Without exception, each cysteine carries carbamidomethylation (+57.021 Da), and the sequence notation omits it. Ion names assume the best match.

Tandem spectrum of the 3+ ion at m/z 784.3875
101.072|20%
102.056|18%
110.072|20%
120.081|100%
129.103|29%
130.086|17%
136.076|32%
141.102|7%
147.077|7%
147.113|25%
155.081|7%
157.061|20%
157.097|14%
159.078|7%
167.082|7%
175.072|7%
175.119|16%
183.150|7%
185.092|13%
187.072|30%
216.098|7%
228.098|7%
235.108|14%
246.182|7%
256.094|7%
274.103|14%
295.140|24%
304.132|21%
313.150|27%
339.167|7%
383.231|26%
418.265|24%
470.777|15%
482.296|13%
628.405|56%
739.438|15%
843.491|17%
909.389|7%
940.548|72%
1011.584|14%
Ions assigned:
y1 +K	147.113
y2 +V	246.182
y4 +TA	418.265
y6 +PI	628.405
y8 +SQ	843.491
y9 +P	940.548
y9(2+)	470.777
y10 +A	1011.584
b2 +SS	175.072
b9	909.389
y1-18	129.103
y1-17	130.086
y7-17	739.438
b2-18	157.061
b3-18	304.132
a2	147.077
PS-28 internal	157.097
SA internal	159.078
PS-18 internal	167.082
PS internal	185.092
GE internal	187.072
SQ internal	216.098
SF internal	235.108
GES-18 internal	256.094
GES internal	274.103
PSQ-18 internal	295.140
PSQ internal	313.150
PITA internal	383.231
PITAV internal	482.296
imm. Q	101.072
imm. E	102.056
imm. F	120.081
Proposed sequence: SSFSSDQGLGESSAAPSQPITAVK
Confidence: 0.90
Alternative assignments: -
Elemental formula: C99H159N27O39; Calculated mass: 2350.1288 Da; Intensity explained: 87%; Bonds covered: 9 of 23; Source protein: YLP motif-containing protein 1 (YLPM1, P49750); Precursor neutral mass: 2350.141 Da; Residues the ladder does not order: F3-L9, G10-A14, S17-Q18, P19-I20, T21-A22

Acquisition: Sample from Homo sapiens. Recorded for this sample: strain: HUVEC (primary human umbilical vein endothelial cells); material: endothelial cells; treatment: interleukin 1-beta; extract: nuclear protein fraction; method: label-free DDA, Q Exactive. Note that fragmentation was by HCD.